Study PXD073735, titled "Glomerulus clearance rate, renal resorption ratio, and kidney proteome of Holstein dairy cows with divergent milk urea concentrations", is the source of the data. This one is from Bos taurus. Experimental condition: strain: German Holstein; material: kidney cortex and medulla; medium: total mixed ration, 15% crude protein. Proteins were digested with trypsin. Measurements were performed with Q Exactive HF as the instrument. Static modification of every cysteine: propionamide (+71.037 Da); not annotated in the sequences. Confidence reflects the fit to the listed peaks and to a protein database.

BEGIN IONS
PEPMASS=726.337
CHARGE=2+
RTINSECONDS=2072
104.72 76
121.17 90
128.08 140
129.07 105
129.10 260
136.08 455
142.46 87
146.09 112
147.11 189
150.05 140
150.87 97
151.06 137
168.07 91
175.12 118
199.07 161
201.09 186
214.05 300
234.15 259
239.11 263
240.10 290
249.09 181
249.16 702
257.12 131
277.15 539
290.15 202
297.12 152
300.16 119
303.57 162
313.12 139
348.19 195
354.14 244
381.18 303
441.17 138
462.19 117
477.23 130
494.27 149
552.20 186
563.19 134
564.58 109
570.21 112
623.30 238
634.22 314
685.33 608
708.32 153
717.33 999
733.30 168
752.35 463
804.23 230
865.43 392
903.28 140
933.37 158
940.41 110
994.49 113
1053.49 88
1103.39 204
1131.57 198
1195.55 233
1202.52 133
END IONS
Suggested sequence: QQGGSELEELM[+15.9949]SK (0.99)
Formula: C58H98N16O25S; Protein match: Epidermal growth factor receptor kinase substrate 8-like protein 2 (EPS8L2, G5E5T1); Protein positions: 826-838; Taxon: Bos taurus; Order taken from the database: G3-S5
Peak assignments: y1-H2O at 129.10, y1 at 147.11, y2 at 234.15, b2-H2O at 239.11, b2-NH3 at 240.10, b2 at 257.12, b3-NH3 at 297.12, b4-NH3 at 354.14, y3 at 381.18, b5-NH3 at 441.17, y4-NH3 at 477.23, y4 at 494.27, b6-NH3 at 570.21, y5 at 623.30, precursor-H2O(2+) at 717.33, y6 at 752.35, y7 at 865.43, b9-H2O at 940.41, y8 at 994.49, b10-H2O at 1053.49, y11 at 1195.55